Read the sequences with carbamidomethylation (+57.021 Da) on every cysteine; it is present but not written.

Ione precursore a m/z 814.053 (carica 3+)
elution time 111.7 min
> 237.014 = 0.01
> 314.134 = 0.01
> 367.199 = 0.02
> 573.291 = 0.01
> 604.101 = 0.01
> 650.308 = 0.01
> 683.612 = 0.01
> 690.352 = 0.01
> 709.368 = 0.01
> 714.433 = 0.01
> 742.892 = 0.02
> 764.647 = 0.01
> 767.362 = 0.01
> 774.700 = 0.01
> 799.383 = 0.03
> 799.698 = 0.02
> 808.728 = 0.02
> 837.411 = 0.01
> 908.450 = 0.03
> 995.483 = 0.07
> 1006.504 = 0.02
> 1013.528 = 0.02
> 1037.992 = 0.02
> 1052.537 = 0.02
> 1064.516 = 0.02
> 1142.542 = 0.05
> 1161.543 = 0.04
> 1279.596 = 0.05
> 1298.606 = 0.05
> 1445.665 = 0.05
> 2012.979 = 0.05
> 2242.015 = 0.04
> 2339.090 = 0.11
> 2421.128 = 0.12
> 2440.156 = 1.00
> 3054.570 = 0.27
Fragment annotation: precursor (2440.16) | y21 (2339.09) | y9 (995.48) | b12 (1298.61) | y10 (1142.54) | y11 (1279.60) | b13 (1445.67) | y20 (2242.02) | b11 (1161.54) | y8 (908.45) | y3 (367.20) | y18 2+ (1006.50) | b3 (314.13) | y7 (837.41)
First choice: TPDDGSKDVFVHFSAIQNDGYK
Conf.: 90%
Molecular formula: C108H158N28O37
Theoretical neutral mass: 2439.1343 Da
Backbone bonds with an ion: 10 of 21
Observed mass: 2439.137 Da

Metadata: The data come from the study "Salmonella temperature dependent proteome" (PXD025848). The origin of the sample is Salmonella enterica subsp. enterica serovar Typhimurium str. 14028S. Recorded for this sample: strain: 14028s (NCTC 12023); genotype: wild type; material: whole cell lysate; treatment: growth temperature 20 °C; medium: LB medium. Proteins were subjected to digestion with trypsin. Source instrument: Q Exactive.